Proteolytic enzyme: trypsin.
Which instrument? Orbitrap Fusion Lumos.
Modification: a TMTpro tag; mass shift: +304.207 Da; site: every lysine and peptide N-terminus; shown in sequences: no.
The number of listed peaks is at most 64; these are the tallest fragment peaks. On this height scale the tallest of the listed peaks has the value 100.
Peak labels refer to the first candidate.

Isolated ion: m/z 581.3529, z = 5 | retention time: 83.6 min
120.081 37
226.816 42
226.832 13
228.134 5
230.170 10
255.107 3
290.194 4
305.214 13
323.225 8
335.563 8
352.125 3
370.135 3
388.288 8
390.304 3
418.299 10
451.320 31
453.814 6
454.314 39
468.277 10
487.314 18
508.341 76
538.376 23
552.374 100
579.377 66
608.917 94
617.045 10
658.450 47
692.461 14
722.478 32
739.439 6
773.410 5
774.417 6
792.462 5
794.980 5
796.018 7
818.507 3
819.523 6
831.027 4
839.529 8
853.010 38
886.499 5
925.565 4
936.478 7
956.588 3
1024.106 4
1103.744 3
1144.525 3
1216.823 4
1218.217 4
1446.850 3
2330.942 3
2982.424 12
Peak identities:
451.32 y1 +K
508.34 y2 +G
579.38 y3 +A
290.19 y3(2+)
692.46 y4 +I
839.53 y5 +F
454.31 b3(2+) +VKA
1103.74 b5 +PV
552.37 b5(2+)
1216.82 b6 +I
608.92 b6(2+)
658.45 b7(2+) +V
722.48 b8(2+) +Q
796.02 b9(2+) +F
228.13 int. VQ
120.08 imm(F)
305.21 tag ion
Call: VKAPVIVQFSNGGASFIAGK 99%
Formula: C116[13C]21H223N27[15N]6O34
Intensity explained: 66%
Measured neutral mass: 2901.728 Da
Order not fixed by the main ion series: V1-A3, P4-V5, S10-S15